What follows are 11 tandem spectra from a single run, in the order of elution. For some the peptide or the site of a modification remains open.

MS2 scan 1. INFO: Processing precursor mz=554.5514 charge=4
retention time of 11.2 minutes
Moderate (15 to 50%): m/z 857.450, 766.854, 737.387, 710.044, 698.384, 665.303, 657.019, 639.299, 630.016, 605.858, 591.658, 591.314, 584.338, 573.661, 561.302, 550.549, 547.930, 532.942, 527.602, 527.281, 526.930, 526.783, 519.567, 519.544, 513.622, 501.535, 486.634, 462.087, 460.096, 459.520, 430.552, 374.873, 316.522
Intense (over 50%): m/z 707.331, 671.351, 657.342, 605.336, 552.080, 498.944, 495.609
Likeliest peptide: TKQSFDLSVKAQYKKNSDK, probability 60%
Annotated peaks: y5 (591.31), y10++ (605.34), y12++ (698.38), b6 (707.33)

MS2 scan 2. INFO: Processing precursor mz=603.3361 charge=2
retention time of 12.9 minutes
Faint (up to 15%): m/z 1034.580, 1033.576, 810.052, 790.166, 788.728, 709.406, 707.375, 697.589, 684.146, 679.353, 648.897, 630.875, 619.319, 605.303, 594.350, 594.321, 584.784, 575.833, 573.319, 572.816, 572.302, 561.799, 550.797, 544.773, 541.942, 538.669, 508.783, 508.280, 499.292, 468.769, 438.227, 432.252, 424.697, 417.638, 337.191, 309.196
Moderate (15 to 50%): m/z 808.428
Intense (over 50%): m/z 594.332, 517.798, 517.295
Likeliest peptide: ATPKTQFSGLR, probability 95%
Theoretical neutral mass: 1204.6564 Da; Intensity explained: 60%; Bond coverage: 5 of 10
Annotated peaks: y4 (432.25), y6 (707.38), y7 (808.43), y8++ (468.77), y9 (1033.58), y9++ (517.30), b5 (499.29), y9-H2O++ (508.28), y9-NH3++ (508.78), prec-H2O++ (594.33), y9++ iso1 (517.80)

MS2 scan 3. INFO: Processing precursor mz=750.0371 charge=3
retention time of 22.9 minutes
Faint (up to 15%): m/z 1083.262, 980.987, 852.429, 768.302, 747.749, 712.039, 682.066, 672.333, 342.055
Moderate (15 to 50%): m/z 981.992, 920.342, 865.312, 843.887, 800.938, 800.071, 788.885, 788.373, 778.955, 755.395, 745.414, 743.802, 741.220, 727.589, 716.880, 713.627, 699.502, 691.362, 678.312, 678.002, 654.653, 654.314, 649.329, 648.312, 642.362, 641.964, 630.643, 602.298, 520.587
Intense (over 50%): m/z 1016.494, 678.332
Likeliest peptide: no confident match

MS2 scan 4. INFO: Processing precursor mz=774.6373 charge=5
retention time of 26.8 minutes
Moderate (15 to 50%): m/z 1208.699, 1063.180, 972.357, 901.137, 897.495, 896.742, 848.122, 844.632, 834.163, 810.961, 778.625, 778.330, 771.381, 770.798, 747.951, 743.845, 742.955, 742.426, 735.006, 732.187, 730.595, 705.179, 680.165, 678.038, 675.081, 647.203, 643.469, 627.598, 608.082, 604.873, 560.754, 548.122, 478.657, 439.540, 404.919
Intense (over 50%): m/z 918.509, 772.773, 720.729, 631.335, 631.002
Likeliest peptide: unassigned

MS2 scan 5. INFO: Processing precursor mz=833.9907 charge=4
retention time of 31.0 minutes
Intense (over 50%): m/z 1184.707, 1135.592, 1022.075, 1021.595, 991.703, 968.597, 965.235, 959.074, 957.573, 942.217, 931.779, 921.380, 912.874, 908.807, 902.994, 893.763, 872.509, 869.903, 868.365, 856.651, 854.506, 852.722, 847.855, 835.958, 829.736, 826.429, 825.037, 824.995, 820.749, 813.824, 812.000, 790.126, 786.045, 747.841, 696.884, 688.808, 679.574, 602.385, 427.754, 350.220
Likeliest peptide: unassigned

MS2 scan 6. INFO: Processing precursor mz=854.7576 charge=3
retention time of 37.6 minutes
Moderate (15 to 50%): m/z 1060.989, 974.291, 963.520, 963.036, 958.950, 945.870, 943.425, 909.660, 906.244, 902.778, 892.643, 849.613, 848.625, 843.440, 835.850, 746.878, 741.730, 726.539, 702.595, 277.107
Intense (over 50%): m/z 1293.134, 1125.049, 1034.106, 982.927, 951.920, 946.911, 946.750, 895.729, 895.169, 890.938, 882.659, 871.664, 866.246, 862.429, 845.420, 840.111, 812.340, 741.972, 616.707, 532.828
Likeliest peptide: not identified

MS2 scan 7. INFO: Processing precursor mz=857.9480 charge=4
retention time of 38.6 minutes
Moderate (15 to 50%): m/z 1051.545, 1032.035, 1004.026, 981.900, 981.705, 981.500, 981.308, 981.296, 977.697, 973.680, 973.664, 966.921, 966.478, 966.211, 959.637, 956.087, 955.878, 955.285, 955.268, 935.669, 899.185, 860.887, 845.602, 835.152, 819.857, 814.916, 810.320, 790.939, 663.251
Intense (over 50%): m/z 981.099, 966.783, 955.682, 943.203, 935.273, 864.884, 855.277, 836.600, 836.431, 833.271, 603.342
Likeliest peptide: not identified

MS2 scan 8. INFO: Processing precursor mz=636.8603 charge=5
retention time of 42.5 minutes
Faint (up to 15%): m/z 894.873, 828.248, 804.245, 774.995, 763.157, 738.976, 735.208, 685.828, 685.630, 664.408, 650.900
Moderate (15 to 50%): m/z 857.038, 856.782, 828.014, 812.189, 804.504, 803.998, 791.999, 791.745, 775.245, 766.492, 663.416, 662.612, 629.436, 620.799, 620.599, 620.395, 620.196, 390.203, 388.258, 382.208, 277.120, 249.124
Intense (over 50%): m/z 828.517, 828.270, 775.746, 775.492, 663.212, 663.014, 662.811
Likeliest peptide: no peptide assigned

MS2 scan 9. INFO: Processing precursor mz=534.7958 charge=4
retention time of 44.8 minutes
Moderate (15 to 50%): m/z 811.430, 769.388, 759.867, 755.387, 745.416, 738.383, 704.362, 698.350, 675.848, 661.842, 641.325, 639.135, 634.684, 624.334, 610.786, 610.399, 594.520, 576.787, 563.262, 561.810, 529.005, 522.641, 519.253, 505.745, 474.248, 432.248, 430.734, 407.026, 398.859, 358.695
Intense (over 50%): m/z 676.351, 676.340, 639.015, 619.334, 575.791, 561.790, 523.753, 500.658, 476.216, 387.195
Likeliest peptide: LSERMKNQYLSWLIKNL, probability 60%
Annotated peaks: b6 (745.42), b9++ (575.79), b11++ (675.85), b12-H2O++ (759.87)

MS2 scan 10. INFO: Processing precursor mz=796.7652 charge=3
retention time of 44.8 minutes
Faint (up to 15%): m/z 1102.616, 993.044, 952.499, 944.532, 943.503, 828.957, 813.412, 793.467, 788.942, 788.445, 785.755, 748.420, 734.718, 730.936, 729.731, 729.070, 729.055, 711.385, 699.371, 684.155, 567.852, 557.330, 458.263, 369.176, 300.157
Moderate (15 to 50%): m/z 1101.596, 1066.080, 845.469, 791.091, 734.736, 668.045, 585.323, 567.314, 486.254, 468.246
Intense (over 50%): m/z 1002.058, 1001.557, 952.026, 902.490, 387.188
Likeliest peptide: SVAEVVNNDPMVGSKLKVIFLE, probability 90%
Theoretical neutral mass: 2387.2770 Da; Intensity explained: 86%; Bond coverage: 8 of 21
Annotated peaks: y13++ (730.94), y14++ (788.45), y15++ (845.47), y16++ (902.49), y17++ (952.03), y18++ (1001.56), y19++ (1066.08), y20++ (1101.60), y20+++ (734.74), b4 (387.19), b5 (486.25), b6 (585.32), b7 (699.37), b8 (813.41), y17-NH3++ (943.50), y18-NH3++ (993.04), b4-H2O (369.18), b5-H2O (468.25), b6-H2O (567.31), a5 (458.26), a6 (557.33), prec-NH3+++ (791.09), internal-VAE (300.16), y14++ iso1 (788.94), y18++ iso1 (1002.06)

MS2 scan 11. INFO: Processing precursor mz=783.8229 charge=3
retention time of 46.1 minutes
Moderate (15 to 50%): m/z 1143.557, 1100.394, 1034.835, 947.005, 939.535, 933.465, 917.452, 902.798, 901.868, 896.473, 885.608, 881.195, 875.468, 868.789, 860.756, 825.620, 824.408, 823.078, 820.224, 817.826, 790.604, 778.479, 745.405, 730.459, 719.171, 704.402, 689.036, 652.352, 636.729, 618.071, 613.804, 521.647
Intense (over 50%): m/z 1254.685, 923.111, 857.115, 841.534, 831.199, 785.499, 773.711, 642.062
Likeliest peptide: unknown

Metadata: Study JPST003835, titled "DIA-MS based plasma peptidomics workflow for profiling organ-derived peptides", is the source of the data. Derived from Mus musculus. The study builds a DIA-MS peptidomics workflow for mouse plasma, using organ-derived peptides to make empirical spectral libraries. Peptide extracts from plasma and eleven organs were acquired by DDA and DIA, used to build libraries, and then applied to plasma DIA data. Sample details: material: liver; extract: endogenous peptide extract. The experiment did not involve protease digestion of the sample. Instrument of acquisition: timsTOF HT.